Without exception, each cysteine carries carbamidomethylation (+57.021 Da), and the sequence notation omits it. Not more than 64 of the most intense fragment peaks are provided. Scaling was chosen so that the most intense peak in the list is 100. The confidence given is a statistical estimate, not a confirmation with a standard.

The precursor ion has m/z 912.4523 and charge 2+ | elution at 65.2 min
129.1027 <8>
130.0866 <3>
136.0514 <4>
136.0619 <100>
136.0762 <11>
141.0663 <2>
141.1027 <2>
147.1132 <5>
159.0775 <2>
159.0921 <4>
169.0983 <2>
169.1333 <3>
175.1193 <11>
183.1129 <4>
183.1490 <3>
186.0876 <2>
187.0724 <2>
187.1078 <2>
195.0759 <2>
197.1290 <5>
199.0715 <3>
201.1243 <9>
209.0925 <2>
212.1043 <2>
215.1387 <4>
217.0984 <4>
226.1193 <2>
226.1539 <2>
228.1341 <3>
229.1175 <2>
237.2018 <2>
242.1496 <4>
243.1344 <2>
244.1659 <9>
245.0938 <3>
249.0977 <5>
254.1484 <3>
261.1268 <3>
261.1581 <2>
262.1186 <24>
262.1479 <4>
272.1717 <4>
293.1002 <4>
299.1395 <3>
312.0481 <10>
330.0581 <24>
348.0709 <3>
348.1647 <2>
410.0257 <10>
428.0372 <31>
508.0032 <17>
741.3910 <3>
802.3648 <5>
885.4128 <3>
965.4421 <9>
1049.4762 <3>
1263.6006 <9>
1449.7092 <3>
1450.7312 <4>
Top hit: FNISVGQIYYFTESR (almost certain, 99%)
Modifications: none; Elemental formula: C85H122N20O25; Calculated monoisotopic mass: 1822.8890 Da; Precursor error: +0.6 ppm; Cleavages seen: 7 of 14; Observed mass: 1822.890 Da; Residues whose order the peaks leave open: F1-N2, S4-V5, G6-I8, Y10-E13
Fragment ions:
ion	m/z
b2	262.1186
immonium Y	136.0762
y1	175.1193
y10	1263.6006
y7	965.4421
y6	802.3648
y2	262.1479
y12	1449.7092
b2-17	245.0938

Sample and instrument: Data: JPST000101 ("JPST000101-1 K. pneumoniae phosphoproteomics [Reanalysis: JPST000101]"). This sample is of Klebsiella pneumoniae origin. Recorded for this sample: extract: phosphopeptide enrichment. Peptides were generated by digestion with trypsin. Tandem mass spectra were obtained on TripleTOF 5600.